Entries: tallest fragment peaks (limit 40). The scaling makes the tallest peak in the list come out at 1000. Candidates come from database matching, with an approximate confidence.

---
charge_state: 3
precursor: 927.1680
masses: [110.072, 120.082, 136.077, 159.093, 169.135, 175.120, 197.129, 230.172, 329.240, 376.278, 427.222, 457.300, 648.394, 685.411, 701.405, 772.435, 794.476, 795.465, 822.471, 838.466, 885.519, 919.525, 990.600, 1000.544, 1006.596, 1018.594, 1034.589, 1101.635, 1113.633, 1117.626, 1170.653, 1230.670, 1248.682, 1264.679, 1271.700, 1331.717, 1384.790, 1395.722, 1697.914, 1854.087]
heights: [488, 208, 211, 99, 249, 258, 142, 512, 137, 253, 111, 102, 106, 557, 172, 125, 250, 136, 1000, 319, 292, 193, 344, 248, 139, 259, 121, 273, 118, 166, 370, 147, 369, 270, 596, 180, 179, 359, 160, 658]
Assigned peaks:
175.120 y1
772.435 y6
885.519 y7
1000.544 y8
1113.633 y9
1170.653 y10
1271.700 y11
1384.790 y12
329.240 b1
457.300 b2
685.411 b4
822.471 b5
919.525 b6
1018.594 b7
1248.682 b9
1395.722 b10
1697.914 y15-CH4SO
1101.635 b8-H2O
1230.670 b9-H2O
1331.717 b10-CH4SO
794.476 a5
990.600 a7
169.135 internal-PV-CO
197.129 internal-PV
427.222 internal-PVTE
110.072 immonium H
230.172 intact tag
Peptide: [TMT6plex]-VQVEHPVTEM[Oxidation]ITGIDIVQEQIR
Reliability: very strong
PTMs: a TMT 6/10/11-plex tag on the N-terminus and oxidation on M10; Formula: C118[13C]4H204N31[15N]O39S; Calculated mass: 2778.4789 Da; Mass error: +1.2 ppm; Intensity explained: 74%; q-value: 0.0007; Protein match: Biotin carboxylase (accC2, Q0K6X4); Protein's organism: Cupriavidus necator; Precursor neutral mass: 2778.482 Da; Order not fixed by the main ion series: V3-E4, T8-E9, V17-I21

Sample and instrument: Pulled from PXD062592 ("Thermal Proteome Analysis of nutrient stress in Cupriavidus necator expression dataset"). The sample under study is from Cupriavidus necator H16. The sample: strain: H16; material: cells. The proteins underwent trypsin digestion. Instrument = Q Exactive. Multiply charged fragments may be listed at their singly charged m/z, since the data were charge-deconvoluted.